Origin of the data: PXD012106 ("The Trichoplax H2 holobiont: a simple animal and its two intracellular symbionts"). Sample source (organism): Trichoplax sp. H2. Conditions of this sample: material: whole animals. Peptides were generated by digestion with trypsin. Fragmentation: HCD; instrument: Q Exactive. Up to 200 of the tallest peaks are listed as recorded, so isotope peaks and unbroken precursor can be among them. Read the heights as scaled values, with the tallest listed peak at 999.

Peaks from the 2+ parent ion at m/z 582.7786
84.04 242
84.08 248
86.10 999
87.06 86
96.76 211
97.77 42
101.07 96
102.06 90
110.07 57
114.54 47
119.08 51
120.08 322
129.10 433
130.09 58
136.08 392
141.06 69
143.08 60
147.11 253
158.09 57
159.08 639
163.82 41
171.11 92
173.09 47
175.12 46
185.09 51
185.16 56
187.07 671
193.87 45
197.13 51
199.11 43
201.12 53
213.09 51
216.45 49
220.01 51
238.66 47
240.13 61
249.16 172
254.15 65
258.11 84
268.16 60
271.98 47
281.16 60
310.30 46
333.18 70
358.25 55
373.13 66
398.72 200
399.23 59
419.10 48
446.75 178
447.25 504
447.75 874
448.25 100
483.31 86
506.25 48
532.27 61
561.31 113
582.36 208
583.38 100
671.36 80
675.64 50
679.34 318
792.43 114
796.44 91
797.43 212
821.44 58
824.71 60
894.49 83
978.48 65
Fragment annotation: 147.11 -> y1 +K, 333.18 -> y3 +GE, 532.27 -> y5 +QA, 679.34 -> y6 +F, 792.43 -> y7 +L, 978.48 -> y9 +AD, 187.07 -> b2 +DA, 258.11 -> b3 +A, 373.13 -> b4 +D, 129.10 -> y1-H2O, 130.09 -> y1-NH3, 159.08 -> a2, 84.04 -> imm E-H2O, 84.08 -> imm K-NH3, 86.10 -> imm L/I, 101.07 -> imm Q, 102.06 -> imm E, 120.08 -> imm F
Leading candidate: DAADLFQAGEK (prob. 99%)
Mods: none; Precursor error: -2.8 ppm; Cleavages seen: 7 of 10; Source protein: Annexin (TRIADDRAFT_57118, B3S0N9); Location: 179-189; Precursor neutral mass: 1163.543 Da